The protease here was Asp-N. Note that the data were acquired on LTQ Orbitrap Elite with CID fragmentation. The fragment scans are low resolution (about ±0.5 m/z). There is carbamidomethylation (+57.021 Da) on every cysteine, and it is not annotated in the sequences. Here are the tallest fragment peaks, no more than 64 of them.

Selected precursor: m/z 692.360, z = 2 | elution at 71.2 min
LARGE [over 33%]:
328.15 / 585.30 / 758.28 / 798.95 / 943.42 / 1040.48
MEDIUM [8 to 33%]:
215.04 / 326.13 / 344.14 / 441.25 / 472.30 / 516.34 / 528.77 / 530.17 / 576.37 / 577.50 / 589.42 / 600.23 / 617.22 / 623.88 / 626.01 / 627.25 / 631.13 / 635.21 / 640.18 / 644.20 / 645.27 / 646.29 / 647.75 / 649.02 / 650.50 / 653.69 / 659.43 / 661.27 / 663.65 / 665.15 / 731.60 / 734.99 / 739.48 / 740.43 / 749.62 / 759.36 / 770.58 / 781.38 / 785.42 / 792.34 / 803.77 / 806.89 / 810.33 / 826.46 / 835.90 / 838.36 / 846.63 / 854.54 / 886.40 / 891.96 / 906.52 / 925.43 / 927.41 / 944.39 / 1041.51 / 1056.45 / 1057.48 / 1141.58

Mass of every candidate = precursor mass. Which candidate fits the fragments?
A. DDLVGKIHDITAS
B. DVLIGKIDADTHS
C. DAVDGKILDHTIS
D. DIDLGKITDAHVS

Candidate B: DVLIGKIDADTHS.

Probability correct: 99%
Fragment matches: 344.14: y3, 530.17: y5, 645.27: y6, 758.28: y7, 886.40: y8, 943.42: y9, 472.30: y9 2+, 1056.45: y10, 528.77: y10 2+, 585.30: y11 2+, 215.04: b2, 328.15: b3, 441.25: b4, 739.48: b7, 854.54: b8, 1040.48: b10, 1141.58: b11, 326.13: y3-H2O, 826.46: a8, 925.43: b9 or y9-H2O, 646.29: y6 iso1, 759.36: y7 iso1, 944.39: y9 iso1, 1041.51: b10 iso1, 1057.48: y10 iso1